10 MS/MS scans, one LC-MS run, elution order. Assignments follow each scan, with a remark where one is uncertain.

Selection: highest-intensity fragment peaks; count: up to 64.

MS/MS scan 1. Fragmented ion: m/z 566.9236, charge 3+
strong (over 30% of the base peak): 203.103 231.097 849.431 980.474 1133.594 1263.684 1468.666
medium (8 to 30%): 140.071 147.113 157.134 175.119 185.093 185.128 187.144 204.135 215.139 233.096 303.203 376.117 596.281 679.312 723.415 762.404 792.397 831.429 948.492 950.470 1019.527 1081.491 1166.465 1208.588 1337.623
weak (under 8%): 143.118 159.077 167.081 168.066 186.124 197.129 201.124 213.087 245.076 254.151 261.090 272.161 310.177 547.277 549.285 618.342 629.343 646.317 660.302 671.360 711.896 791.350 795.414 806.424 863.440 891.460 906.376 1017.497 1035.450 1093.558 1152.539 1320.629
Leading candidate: unidentified

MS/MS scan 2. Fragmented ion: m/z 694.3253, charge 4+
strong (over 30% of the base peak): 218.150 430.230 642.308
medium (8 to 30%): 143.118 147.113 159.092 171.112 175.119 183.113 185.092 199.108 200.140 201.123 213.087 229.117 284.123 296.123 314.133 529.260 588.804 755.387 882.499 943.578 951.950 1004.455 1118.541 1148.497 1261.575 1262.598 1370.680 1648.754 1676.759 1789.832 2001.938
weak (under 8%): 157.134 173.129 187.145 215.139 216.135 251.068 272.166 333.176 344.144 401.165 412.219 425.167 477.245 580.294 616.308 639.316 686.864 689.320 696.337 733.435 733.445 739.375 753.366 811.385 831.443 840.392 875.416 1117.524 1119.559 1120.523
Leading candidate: IDDPTDSKPEDWDK(+14.02)PEHIPDPDAK - 0.25; alternatively something unlisted - 0.75
Annotation: 147.113 (y1); 218.150 (y2); 333.176 (y3); 430.230 (y4); 642.308 (y6); 755.387 (y7); 1118.541 (y10); 1676.759 (y14); 951.950 (y16++); 229.117 (b2); 344.144 (b3); 200.140 (y2-H2O); 412.219 (y4-H2O); 875.416 (y8-NH3); 1004.455 (y9-NH3); 201.123 (a2); 171.112 (int PT-CO); 185.092 (int DP-CO); 199.108 (int PT); 213.087 (int DP); 216.135 (int SK); 284.123 (int PDA); 296.123 (int DPT-H2O); 314.133 (int DPT); 401.165 (int PTDS); 425.167 (int PDPD); 477.245 (int PEHI); 529.260 (int PTDSK); 689.320 (int PEHIPD); 159.092 (immonium W)

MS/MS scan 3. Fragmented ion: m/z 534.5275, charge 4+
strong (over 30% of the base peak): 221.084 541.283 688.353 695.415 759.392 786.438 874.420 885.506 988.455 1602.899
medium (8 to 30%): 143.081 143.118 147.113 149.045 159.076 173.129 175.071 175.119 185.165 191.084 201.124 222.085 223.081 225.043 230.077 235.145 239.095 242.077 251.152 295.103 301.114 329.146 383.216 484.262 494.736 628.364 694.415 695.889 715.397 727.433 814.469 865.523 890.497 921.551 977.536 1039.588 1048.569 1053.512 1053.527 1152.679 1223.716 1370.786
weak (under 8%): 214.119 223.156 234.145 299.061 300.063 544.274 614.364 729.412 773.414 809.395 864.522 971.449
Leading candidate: ASLSK(+14.02)LGDVYVNDAFGTAHR - 0.75; alternatively ASLSKLGD(+14.02)VYVNDAFGTAHR - 0.10; alternatively something unlisted - 0.15
Too few site-determining ions to place the modification firmly.
Annotation (best match): 175.119 (y1); 383.216 (y3); 484.262 (y4); 541.283 (y5); 688.353 (y6); 759.392 (y7); 874.420 (y8); 988.455 (y9); 494.736 (y9++); 544.274 (y10++); 159.076 (b2); 251.152 (b5++); 786.438 (b8); 885.506 (b9); 1048.569 (b10); 971.449 (y9-NH3); 809.395 (y15-NH3++); 173.129 (int SL-CO); 201.124 (int SL); 214.119 (int VN); 230.077 (int ND); 301.114 (int NDA); 329.146 (int VND)

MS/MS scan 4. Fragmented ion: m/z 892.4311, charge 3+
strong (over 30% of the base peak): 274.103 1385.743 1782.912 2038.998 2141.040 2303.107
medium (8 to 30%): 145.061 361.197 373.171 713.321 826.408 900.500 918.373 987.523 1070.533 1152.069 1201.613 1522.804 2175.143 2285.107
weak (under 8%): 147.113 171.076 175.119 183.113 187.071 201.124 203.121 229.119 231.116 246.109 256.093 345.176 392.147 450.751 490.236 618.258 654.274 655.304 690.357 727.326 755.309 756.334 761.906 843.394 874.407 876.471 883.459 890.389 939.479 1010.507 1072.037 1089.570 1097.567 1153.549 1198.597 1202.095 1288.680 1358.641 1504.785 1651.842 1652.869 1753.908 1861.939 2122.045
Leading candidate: no reliable match

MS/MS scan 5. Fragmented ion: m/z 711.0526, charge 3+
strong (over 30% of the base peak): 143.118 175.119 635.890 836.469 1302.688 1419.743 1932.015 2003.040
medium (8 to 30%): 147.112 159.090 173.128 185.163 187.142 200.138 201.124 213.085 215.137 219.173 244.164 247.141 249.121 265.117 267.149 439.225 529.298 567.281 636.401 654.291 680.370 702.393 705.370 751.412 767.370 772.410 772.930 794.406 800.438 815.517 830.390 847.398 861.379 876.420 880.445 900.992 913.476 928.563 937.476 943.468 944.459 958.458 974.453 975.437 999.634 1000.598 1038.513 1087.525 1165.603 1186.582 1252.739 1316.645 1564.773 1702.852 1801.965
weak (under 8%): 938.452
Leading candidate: KAMEGAGTDEK(+14.02)ALIEILATR - 0.35; alternatively KAMEGAGTDE(+14.02)KALIEILATR - 0.05; alternatively something unlisted - 0.60
Too few site-determining ions to place the modification firmly.
Annotation (best match): 175.119 (y1); 999.634 (y9); 635.890 (y11++); 836.469 (y16++); 900.992 (y17++); 1932.015 (y18); 2003.040 (y19); 200.138 (b2); 861.379 (b9); 1316.645 (b13); 705.370 (p-NH3+++)

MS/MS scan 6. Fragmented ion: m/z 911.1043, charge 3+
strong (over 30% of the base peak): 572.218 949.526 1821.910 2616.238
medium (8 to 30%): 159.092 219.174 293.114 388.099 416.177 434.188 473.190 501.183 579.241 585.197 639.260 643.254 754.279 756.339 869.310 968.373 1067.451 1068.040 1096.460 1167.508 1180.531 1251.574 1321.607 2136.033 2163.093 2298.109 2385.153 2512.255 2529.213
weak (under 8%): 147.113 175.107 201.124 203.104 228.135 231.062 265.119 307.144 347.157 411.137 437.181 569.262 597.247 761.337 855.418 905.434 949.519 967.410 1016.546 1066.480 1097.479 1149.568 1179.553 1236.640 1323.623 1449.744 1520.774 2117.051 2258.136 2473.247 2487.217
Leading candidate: NIEEHASADVEKMILGNKC(+57.02)DVNDK picked at isotope +2 - 0.50; alternatively something unlisted - 0.50
Annotation: 147.113 (y1); 1251.574 (y22++); 228.135 (b2); 967.410 (b9); 1066.480 (b10); 1323.623 (b12)

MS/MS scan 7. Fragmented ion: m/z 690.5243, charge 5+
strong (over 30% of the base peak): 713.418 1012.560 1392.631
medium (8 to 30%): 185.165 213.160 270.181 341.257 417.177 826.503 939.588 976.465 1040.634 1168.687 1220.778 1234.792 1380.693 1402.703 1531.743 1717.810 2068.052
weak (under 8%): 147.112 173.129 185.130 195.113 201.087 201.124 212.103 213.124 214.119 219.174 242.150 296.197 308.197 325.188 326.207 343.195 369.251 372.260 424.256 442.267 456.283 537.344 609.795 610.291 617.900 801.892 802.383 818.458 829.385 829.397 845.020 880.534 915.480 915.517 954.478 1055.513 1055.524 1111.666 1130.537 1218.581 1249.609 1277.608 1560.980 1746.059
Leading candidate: YRGSIHDFPGFDPNQDAEALYTAMK(+14.02)GFGSDK - 0.85; alternatively something unlisted - 0.15
Modified residues: methylation on K25; Molecular formula: C154H222N40O49S; Matched intensity: 24%; Bonds covered: 14 of 30; Protein: Annexin A6 (ANXA6, P08133)
Annotation: 147.112 (y1); 610.291 (y6); 954.478 (y9); 1055.524 (y10); 1218.581 (y11); 609.795 (y11++); 1402.703 (y13); 1531.743 (y14); 801.892 (y15++); 1717.810 (y16); 829.397 (b7); 976.465 (b8); 1130.537 (b10); 1277.608 (b11); 1392.631 (b12); 1055.513 (b9-H2O); 1249.609 (a11); 417.177 (int DFPG)

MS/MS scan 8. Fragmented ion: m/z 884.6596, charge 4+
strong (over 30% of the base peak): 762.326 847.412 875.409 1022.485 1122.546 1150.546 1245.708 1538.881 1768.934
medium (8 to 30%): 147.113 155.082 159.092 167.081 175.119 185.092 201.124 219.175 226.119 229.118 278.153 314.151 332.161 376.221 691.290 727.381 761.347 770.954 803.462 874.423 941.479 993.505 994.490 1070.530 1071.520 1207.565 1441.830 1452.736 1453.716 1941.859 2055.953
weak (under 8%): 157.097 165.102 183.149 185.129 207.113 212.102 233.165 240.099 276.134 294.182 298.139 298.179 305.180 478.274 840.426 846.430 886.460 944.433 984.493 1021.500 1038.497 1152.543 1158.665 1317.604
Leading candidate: no peptide assigned

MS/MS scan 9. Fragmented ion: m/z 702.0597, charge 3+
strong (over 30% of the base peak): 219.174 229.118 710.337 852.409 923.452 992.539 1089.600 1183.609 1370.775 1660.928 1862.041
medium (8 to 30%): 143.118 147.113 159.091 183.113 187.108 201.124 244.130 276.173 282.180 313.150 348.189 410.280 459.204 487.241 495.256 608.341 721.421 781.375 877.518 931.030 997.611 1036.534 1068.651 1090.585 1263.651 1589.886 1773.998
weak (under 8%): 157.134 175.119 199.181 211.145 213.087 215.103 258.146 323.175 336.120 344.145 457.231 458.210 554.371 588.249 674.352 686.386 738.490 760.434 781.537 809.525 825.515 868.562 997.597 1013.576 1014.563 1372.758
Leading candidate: SGVSLAALKK(+42.01)ALAAAGYDVEK - 0.70; alternatively SGVSLAALK(+42.01)KALAAAGYDVEK - 0.20
Too few site-determining ions to place the modification firmly.
Annotation (best match): 147.113 (y1); 710.337 (y6); 781.375 (y7); 852.409 (y8); 923.452 (y9); 1036.534 (y10); 1589.886 (y15); 1660.928 (y16); 1773.998 (y17); 931.030 (y18++); 244.130 (b3); 997.611 (b10); 1068.651 (b11); 258.146 (y2-H2O); 313.150 (b4-H2O); 336.120 (int GYD); 344.145 (int DVE); 143.118 (immonium K(ac))

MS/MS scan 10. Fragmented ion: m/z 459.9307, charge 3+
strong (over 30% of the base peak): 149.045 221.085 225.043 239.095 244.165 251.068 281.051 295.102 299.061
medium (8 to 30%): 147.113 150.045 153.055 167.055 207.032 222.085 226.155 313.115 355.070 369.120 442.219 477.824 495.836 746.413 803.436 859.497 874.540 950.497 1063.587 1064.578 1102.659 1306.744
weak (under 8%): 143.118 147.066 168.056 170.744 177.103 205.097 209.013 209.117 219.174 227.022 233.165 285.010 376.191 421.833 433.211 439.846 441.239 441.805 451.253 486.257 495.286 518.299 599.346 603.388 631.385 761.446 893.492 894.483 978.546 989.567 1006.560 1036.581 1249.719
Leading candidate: AGFLDLK(+14.02)DFLPK - 0.35; alternatively something unlisted - 0.65
Annotation: 147.113 (y1); 244.165 (y2); 874.540 (y7); 989.567 (y8); 495.286 (y8++); 1102.659 (y9); 1249.719 (y10); 1306.744 (y11); 226.155 (y2-H2O)

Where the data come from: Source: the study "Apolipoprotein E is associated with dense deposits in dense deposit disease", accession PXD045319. organism=Homo sapiens. Experimental condition: material: laser-microdissected glomeruli (FFPE kidney biopsy); clinical group: C3 glomerulonephritis. The peptides come from proteins digested with trypsin.